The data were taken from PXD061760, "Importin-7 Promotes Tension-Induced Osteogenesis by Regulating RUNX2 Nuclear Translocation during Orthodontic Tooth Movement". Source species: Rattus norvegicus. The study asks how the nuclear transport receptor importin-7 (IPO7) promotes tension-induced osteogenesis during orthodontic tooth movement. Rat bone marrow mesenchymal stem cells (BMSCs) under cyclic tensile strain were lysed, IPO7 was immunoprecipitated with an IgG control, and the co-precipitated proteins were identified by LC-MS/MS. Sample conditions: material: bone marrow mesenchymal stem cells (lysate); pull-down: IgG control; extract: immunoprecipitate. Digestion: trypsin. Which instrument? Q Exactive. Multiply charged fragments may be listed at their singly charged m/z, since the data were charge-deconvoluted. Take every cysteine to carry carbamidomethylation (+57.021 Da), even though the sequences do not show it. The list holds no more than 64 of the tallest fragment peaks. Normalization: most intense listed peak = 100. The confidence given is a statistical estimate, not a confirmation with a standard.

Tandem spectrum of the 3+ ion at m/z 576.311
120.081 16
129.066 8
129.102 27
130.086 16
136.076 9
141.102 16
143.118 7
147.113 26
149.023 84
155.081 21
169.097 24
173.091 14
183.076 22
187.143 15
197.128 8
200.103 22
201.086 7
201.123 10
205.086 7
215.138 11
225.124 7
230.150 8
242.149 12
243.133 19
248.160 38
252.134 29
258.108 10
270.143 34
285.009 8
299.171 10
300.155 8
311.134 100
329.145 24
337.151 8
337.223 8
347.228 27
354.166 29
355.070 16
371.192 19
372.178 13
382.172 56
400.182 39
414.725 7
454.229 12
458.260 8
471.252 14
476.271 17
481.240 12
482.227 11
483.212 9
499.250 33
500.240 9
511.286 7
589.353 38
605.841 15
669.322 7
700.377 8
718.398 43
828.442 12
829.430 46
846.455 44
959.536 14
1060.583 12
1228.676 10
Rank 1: EAQAVPATLQELEVTK
Assignment confidence: secure, 99%
Mods: none | Theoretical neutral mass: 1725.9149 Da | Bond coverage: 13 of 15 | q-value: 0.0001
Peak assignments: 311.134 = b3-H2O | 382.172 = b4-H2O | 829.430 = y7-NH3 | 846.455 = y7 | 718.398 = y6 | 400.182 = b4 | 248.160 = y2 | 589.353 = y5 | 270.143 = PAT internal | 499.250 = b5 | 354.166 = ELE-H2O internal | 252.134 = PAT-H2O internal | 347.228 = y3 | 129.102 = y1-H2O | 147.113 = y1 | 169.097 = PA internal | 329.145 = b3 | 183.076 = b2-H2O | 200.103 = AQ internal | 371.192 = LQE internal | 243.133 = EL internal | 476.271 = y4 | 141.102 = PA-CO internal | 130.086 = y1-NH3 | 605.841 = y11-H2O²⁺ | 187.143 = TL-CO internal | 959.536 = y8 | 471.252 = a5 | 173.091 = a2 | 372.178 = ELE internal | 1060.583 = y9 | 828.442 = y7-H2O | 481.240 = b5-H2O | 242.149 = LQ internal | 215.138 = TL internal | 482.227 = b5-NH3 | 201.123 = VT internal | 1228.676 = y11 | 299.171 = QAV internal | 258.108 = QE internal | 230.150 = y2-H2O | 458.260 = y4-H2O | 197.128 = VP internal | 201.086 = b2 | 225.124 = EL-H2O internal | 414.725 = y7-H2O²⁺ | 511.286 = PATLQ internal